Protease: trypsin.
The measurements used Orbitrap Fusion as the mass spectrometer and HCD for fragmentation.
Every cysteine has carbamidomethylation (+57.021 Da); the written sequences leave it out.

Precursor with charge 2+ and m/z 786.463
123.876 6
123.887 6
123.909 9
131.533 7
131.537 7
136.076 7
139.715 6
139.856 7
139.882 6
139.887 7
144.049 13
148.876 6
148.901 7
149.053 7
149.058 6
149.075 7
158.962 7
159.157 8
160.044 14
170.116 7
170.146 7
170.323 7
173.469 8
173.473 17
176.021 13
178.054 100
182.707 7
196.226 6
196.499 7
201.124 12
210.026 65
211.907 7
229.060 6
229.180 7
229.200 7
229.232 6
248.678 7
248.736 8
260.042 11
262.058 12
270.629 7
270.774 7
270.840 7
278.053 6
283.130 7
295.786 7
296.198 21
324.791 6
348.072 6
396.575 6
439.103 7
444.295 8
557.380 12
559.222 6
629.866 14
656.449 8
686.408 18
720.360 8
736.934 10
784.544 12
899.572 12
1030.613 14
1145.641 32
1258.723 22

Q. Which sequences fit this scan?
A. VTILDMDKVLGLVR, 0.99

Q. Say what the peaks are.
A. {"201.124": "b2", "296.198": "b3-H2O", "444.295": "y4", "557.380": "y5", "629.866": "y11++", "656.449": "y6", "686.408": "y12++", "736.934": "y13++", "784.544": "y7", "899.572": "y8", "1030.613": "y9", "1145.641": "y10", "1258.723": "y11"}

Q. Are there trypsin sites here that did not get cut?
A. Yes; the enzyme missed 1, after K8.

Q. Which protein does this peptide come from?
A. Hydrazine synthase subunit beta (kuste2859, Q1Q0T4, Kuenenia stuttgartiensis), residues 312 to 325 (not unique: other genes encoding it, 2).

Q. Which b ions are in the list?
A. b2.